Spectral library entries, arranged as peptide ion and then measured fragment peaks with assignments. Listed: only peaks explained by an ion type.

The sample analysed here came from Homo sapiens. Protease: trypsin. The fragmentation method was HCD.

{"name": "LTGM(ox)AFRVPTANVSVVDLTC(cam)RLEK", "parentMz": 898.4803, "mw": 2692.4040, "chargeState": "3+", "moz": [120.081, 129.103, 130.087, 147.113, 187.108, 187.145, 215.139, 254.150, 384.188, 460.257, 483.258, 517.770, 567.304, 581.307, 616.836, 629.823, 638.330, 660.355, 687.865, 705.372, 722.375, 722.874, 731.380, 771.910, 793.406, 806.420, 828.471, 877.144, 892.471, 901.483, 919.504, 1034.531, 1090.575, 1097.607, 1115.593, 1116.579, 1133.600, 1161.612, 1208.143, 1211.659, 1232.670, 1240.148, 1274.156, 1274.662, 1275.653, 1319.701, 1374.727, 1418.772, 1461.758], "intensity": [66, 121, 123, 200, 94, 157, 135, 80, 119, 182, 104, 70, 216, 128, 112, 113, 470, 149, 215, 152, 262, 265, 130, 84, 104, 395, 69, 391, 433, 105, 493, 952, 73, 65, 74, 65, 999, 173, 106, 123, 373, 134, 69, 132, 295, 776, 67, 88, 96], "label": ["Imm-F", "y1-H2O", "y1-NH3", "y1", "int(VS)", "a2", "b2", "b3-H2O", "int(PTAN)", "y7^2+", "int(PTANV)", "y8^2+", "y9^2+", "b11^2+", "y10^2+", "b12-NH3^2+", "b12^2+", "y11^2+", "b13^2+", "y5", "b14-H2O^2+", "b14-NH3^2+", "b14^2+", "b15-H2O^2+", "b7", "y6", "b8-CH4SO", "precursor-CH4SO^3+", "b8", "y16^2+", "y7", "y8", "b10", "b11-CH4SO", "y9-H2O", "y9-NH3", "y9", "b11", "y22-CH4SO^2+", "b12-CH4SO", "y10", "y22^2+", "b23^2+", "b23^2+ M+1", "b12", "y11", "b13", "y12", "b14"]}
Probability: 0.99

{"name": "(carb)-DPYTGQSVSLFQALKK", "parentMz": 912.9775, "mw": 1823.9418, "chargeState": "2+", "moz": [129.102, 130.086, 136.076, 147.113, 200.102, 233.128, 242.186, 256.093, 261.123, 265.118, 275.208, 276.134, 287.134, 344.160, 347.172, 362.171, 388.291, 391.161, 419.155, 459.329, 460.255, 547.251, 587.389, 634.283, 703.903, 734.455, 785.437, 824.955, 833.960, 847.542, 934.572, 1033.641, 1120.670, 1231.703, 1248.730, 1288.724, 1305.752, 1406.800, 1569.867], "intensity": [477, 102, 501, 171, 90, 921, 89, 626, 637, 118, 461, 156, 89, 141, 181, 644, 175, 122, 108, 364, 133, 286, 279, 154, 122, 394, 90, 235, 547, 192, 972, 349, 787, 128, 149, 129, 999, 883, 245], "label": ["y1-H2O", "y1-NH3", "Imm-Y", "y1", "int(QA)", "int(PY-CO)", "int(LK)", "b2", "int(PY)", "int(YT)", "y2", "int(FQ)", "int(TGQ)", "int(PYT-H2O)", "int(FQA)", "int(PYT)", "y3", "a3", "b3", "y4", "int(LFQA)", "int(PYTGQ)", "y5", "int(PYTGQS)", "y13^2+", "y6", "y14^2+", "y15-H2O^2+", "y15^2+", "y7", "y8", "y9", "y10", "y11-NH3", "y11", "y12-NH3", "y12", "y13", "y14"]}
Probability: 0.99